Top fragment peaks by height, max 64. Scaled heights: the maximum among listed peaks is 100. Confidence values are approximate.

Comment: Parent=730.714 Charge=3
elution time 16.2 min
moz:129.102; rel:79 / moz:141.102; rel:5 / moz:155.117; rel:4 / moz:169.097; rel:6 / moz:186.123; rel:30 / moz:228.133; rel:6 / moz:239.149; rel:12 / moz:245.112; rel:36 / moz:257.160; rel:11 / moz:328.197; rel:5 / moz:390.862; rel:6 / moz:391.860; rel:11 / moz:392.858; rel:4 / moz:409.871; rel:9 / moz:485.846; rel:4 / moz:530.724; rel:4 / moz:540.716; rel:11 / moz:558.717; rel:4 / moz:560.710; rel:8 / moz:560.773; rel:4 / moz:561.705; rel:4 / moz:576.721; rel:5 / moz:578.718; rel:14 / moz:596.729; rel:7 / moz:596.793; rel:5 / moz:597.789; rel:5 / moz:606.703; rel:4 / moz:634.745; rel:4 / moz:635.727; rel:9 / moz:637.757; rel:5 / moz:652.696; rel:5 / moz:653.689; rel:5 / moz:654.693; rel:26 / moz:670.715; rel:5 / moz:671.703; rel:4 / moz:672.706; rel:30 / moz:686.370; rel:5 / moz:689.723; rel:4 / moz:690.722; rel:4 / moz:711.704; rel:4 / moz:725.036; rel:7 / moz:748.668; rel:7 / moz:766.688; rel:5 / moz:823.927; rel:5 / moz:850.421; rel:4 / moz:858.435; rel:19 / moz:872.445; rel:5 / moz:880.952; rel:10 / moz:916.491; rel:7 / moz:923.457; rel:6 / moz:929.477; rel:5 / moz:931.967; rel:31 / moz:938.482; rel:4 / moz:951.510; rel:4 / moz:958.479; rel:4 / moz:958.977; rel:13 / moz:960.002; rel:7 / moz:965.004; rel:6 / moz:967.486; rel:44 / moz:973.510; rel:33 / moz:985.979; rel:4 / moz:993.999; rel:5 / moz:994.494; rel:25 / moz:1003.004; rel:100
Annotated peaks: 169.097: b2-NH3, 186.123: b2, 239.149: b3-H2O, 245.112: y2, 257.160: b3, 328.197: b4, 686.370: y11^2, 711.704: y18^3, 725.036: prec-NH3^3, 858.435: y14^2, 916.491: b16^2, 923.457: y15-NH3^2, 929.477: b9-H2O, 931.967: y15^2, 958.479: y16-H2O^2, 958.977: y16-NH3^2, 965.004: b17-NH3^2, 967.486: y16^2, 973.510: b17^2, 993.999: y17-H2O^2, 994.494: y17-NH3^2, 1003.004: y17^2
Top candidate: GKAAFSQEKSRRVKEENPE
Estimated probability: 90%
Competing matches: none found
Theoretical neutral mass: 2189.1189 Da
Intensity explained: 54%
Cleavages seen: 8 of 18
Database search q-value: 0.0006
Protein: STE20/SPS1-related proline-alanine-rich protein kinase (STK39, Q9UEW8)
Position in protein: 396-414
Protein's organism: Homo sapiens

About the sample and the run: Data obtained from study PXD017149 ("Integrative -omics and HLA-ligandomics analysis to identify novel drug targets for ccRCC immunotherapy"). Sample: Homo sapiens. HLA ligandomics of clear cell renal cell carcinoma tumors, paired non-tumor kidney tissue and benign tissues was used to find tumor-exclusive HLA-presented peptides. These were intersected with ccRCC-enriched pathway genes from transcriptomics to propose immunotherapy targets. Sample conditions: material: tumor tissue; clinical group: clear cell renal cell carcinoma; extract: HLA class II peptides (Tü39 and L243 immunoprecipitation). Prep note: protease digestion skipped. The peptide ions were fragmented by HCD; the mass spectrometer was LTQ Orbitrap.